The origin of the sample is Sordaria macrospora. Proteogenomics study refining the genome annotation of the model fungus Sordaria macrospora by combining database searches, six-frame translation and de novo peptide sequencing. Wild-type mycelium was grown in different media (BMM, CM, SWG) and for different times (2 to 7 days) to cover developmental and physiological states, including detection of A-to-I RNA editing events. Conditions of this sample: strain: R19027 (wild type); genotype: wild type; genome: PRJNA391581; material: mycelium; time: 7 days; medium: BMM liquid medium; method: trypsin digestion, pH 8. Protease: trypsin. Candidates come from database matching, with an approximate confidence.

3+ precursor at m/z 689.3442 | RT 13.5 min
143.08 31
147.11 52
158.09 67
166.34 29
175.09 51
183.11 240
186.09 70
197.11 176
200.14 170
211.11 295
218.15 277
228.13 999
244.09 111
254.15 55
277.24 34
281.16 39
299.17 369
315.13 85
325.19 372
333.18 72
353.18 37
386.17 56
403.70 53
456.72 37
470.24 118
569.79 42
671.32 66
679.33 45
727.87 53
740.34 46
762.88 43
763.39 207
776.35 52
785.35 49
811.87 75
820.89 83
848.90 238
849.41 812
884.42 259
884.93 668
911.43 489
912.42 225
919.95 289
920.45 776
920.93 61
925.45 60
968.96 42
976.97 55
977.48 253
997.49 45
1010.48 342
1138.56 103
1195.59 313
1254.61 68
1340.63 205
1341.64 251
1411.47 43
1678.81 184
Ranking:
  LNAAGDAISDKVSEN(-nh3)KHDAK - 70%
  something unlisted - 30%
Peak annotations: 143.08 [internal-AA]; 147.11 [y1]; 158.09 [internal-NA-28]; 186.09 [internal-NA]; 200.14 [a2]; 211.11 [b2-17]; 218.15 [y2]; 228.13 [b2]; 244.09 [internal-AGD]; 281.16 [b3-18]; 299.17 [b3]; 315.13 [internal-AAGD]; 333.18 [y3]; 353.18 [b4-17]; 470.24 [y4]; 569.79 [y10(2+)]; 762.88 [y14(2+)]; 811.87 [y15-17(2+)]; 848.90 [y16(2+)]; 884.42 [y17(2+)]; 911.43 [y8]; 919.95 [y18(2+)]; 976.97 [y19(2+)]; 1010.48 [y9]; 1138.56 [b12-17]; 1340.63 [y12]; 1341.64 [y12+i]; 1678.81 [y16-18]